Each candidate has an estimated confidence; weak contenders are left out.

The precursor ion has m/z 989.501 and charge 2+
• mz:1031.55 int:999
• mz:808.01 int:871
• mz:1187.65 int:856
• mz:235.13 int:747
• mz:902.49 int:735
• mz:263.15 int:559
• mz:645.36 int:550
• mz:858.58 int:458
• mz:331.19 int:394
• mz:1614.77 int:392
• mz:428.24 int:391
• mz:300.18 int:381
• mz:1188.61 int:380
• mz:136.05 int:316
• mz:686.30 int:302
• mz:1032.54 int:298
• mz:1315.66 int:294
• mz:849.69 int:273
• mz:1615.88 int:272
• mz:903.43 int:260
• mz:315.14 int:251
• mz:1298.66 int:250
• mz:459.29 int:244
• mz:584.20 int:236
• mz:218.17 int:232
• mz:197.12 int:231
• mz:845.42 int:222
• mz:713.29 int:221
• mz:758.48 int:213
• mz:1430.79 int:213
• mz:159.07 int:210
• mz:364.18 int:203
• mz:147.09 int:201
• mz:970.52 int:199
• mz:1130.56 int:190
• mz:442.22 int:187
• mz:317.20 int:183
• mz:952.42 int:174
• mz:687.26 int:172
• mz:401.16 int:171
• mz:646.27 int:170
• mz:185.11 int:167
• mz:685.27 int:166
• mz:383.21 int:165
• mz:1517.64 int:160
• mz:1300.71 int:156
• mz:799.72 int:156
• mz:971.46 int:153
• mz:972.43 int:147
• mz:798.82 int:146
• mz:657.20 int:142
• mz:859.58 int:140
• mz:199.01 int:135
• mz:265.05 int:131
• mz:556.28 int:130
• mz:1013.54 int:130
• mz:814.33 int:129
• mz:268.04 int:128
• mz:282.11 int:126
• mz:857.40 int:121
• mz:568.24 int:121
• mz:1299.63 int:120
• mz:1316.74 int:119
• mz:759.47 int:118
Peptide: VYTPSDQGVEGSIWQLAK
Assignment confidence: 0.99
Mods: none; Elemental formula: C89H136N22O29; Bond coverage: 15 of 17; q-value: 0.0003; Measured neutral mass: 1976.987 Da; Order taken from the database: V1-Y2, D6-Q7
Assigned peaks: y1 = 147.09 | y2 = 218.17 | y3 = 331.19 | y4 = 459.29 | y5 = 645.36 | y6 = 758.48 | y7 = 845.42 | y8 = 902.49 | y9 = 1031.55 | y10 = 1130.56 | y11 = 1187.65 | y13 = 1430.79 | y14 = 1517.64 | y15 = 1614.77 | y15++ = 808.01 | y16++ = 858.58 | b2 = 263.15 | b3 = 364.18 | y4-NH3 = 442.22 | y9-H2O = 1013.54 | y12-NH3 = 1298.66 | a2 = 235.13 | y12 or b13-H2O = 1315.66 | Y immonium = 136.05 | W immonium = 159.07 | y5 isotope = 646.27 | y6 isotope = 759.47 | y8 isotope = 903.43 | y9 isotope = 1032.54 | y11 isotope = 1188.61 | y12-NH3 isotope = 1299.63 | y15 isotope = 1615.88

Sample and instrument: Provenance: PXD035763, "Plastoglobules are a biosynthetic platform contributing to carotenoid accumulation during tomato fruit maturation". Source organism: Solanum lycopersicum. Recorded for this sample: strain: Micro-Tom; material: fruit plastoglobules. Digest: trypsin. The measurements were made on Orbitrap Exploris 480. Fragment masses are of low resolution, good to about 0.5 m/z.